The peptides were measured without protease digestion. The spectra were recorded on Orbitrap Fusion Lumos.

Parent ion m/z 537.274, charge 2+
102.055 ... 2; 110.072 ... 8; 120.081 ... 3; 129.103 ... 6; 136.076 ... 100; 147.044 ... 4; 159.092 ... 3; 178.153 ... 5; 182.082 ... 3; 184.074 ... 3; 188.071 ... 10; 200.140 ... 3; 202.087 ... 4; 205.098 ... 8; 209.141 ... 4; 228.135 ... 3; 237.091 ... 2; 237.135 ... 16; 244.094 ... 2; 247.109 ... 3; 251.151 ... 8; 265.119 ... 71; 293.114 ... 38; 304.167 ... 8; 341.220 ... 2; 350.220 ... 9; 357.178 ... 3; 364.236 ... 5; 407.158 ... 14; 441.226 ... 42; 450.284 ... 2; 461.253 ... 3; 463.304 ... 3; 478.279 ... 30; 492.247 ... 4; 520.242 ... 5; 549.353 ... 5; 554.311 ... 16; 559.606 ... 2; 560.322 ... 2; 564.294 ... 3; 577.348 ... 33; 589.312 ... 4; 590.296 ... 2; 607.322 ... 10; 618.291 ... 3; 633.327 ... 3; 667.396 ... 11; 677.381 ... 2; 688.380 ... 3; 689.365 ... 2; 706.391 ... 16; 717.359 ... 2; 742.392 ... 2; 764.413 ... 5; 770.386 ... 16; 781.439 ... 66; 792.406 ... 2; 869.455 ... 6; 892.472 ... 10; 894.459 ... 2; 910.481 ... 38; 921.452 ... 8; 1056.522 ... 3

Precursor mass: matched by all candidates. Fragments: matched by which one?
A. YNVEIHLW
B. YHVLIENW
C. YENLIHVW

(C)

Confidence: near certain
Matched peaks: 102.06 -> imm E | 110.07 -> imm H | 136.08 -> imm Y | 159.09 -> imm W | 200.14 -> internal NL-28 | 205.10 -> y1 | 209.14 -> internal HV-28 | 228.14 -> internal NL | 237.14 -> internal HV | 244.09 -> internal EN | 251.15 -> internal IH | 265.12 -> a2 | 293.11 -> b2 | 304.17 -> y2 | 341.22 -> internal NLI | 350.22 -> internal IHV | 357.18 -> internal ENL | 364.24 -> internal LIH | 407.16 -> b3 | 441.23 -> y3 | 463.30 -> internal LIHV | 478.28 -> internal NLIH | 492.25 -> a4 | 520.24 -> b4 | 554.31 -> y4 | 633.33 -> b5 | 667.40 -> y5 | 742.39 -> a6 | 764.41 -> y6-17 | 770.39 -> b6 | 781.44 -> y6 | 869.46 -> b7 | 892.47 -> y7-18 | 910.48 -> y7